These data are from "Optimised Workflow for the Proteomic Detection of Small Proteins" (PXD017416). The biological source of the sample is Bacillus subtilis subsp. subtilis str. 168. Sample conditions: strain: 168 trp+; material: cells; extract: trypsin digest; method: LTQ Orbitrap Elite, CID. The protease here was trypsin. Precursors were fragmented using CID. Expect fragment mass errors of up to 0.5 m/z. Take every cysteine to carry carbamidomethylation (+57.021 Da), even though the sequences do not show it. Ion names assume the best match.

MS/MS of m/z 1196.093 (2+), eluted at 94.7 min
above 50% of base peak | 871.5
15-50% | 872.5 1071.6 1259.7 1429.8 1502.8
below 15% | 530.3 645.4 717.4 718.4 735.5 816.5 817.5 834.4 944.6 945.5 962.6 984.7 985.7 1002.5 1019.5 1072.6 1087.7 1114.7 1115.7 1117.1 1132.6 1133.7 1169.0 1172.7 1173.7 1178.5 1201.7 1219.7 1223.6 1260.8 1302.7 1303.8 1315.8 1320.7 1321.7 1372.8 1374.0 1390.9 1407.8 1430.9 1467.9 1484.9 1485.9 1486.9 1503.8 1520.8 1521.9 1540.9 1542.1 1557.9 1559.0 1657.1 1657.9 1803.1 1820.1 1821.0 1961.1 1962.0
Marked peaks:
y_4	530.3
y_5 +D	645.4
y_7 +PE	871.5
y_8 +L	984.7
y_9 +S	1071.6
y_10 +T	1172.7
y_11 +S	1259.7
y_12 +L	1372.8
y_13 +G	1429.8
y_14 +Q	1557.9
y_15 +V	1657.1
y_16 +Y	1820.1
b_6	735.5
b_7 +V	834.4
b_8 +Q	962.6
b_9 +G	1019.5
b_10 +L	1132.6
b_11 +S	1219.7
b_12 +T	1320.7
b_13 +S	1407.8
b_14 +L	1520.8
b_18	1961.1
y_14-NH3	1540.9
b_6-H2O	717.4
b_7-H2O	816.5
b_7-NH3	817.5
b_8-H2O	944.6
b_9-NH3	1002.5
b_10-H2O	1114.7
b_10-NH3	1115.7
b_11-H2O	1201.7
b_12-H2O	1302.7
b_14-H2O	1502.8
y_7 iso1	872.5
y_8 iso1	985.7
y_9 iso1	1072.6
b_10 iso1	1133.7
y_10 iso1	1173.7
y_11 iso1	1260.8
b_12 iso1	1321.7
y_12 iso1	1374.0
y_13 iso1	1430.9
b_14 iso1	1521.9
y_14-NH3 iso1	1542.1
y_14 iso1	1559.0
y_15 iso1	1657.9
y_16 iso1	1821.0
b_18 iso1	1962.0
Best candidate: NTQEVYVQGLSTSLPEDVQQR
Match confidence: 99%
PTMs: none | Chemical formula: C101H163N29O38 | Monoisotopic mass: 2390.1714 Da | Explained intensity: 87% | Backbone bonds with an ion: 13 of 20 | Protein match: tRNA uridine 5-carboxymethylaminomethyl modification enzyme MnmG (mnmG, P25812) | Location: 303-323 | Organism: Bacillus subtilis | Order not fixed by the main ion series: N1-V5, P15-E16, Q19-R21